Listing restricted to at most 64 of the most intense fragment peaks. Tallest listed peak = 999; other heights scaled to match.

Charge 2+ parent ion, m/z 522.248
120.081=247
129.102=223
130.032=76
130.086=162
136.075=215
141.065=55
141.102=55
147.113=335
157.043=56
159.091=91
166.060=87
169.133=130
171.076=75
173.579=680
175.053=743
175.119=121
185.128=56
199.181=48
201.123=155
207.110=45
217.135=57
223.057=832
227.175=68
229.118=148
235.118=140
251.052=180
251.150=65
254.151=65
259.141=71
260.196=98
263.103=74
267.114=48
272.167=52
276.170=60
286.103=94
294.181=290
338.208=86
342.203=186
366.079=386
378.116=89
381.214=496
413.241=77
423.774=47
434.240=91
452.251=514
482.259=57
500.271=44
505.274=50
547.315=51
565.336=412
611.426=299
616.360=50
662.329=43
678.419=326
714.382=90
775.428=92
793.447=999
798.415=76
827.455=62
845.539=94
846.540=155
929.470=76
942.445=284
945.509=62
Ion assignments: y1+ (147.113), y2+ (294.181), y3+ (381.214), y4+ (452.251), y5+ (565.336), y6+ (678.419), y7+ (793.447), y8+ (942.445), b2+ (251.052), b3+ (366.079), y1-H2O+ (129.102), y1-NH3+ (130.086), y2-H2O+ (276.170), y4-H2O+ (434.240), a2+ (223.057), internal LA (185.128), internal LL-CO (199.181), internal DL-CO (201.123), internal LL (227.175), internal DL (229.118), internal DLL (342.203), internal C[Methylthio]DL (378.116), internal DLLA (413.241), immonium F (120.081)
What it could be:
1. TC[Methylthio]DLLASFK [99%]
PTMs: methylthio (MMTS) blocking on C2
Molecular formula: C45H74N10O14S2
Bond coverage: 8 of 8
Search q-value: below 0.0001
Stretches of unproven order: none

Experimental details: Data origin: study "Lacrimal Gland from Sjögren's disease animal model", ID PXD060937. This sample is of Mus musculus origin. The sample: material: lacrimal gland; strain: NOR/LtJ (NOD-derived); health: Sjögren's disease model (dry eye); time: 38 weeks of age; extract: urea lysate, S-Trap tryptic digest. Cleavage enzyme: trypsin. The spectra come from Orbitrap Fusion ETD, and fragmentation was by HCD.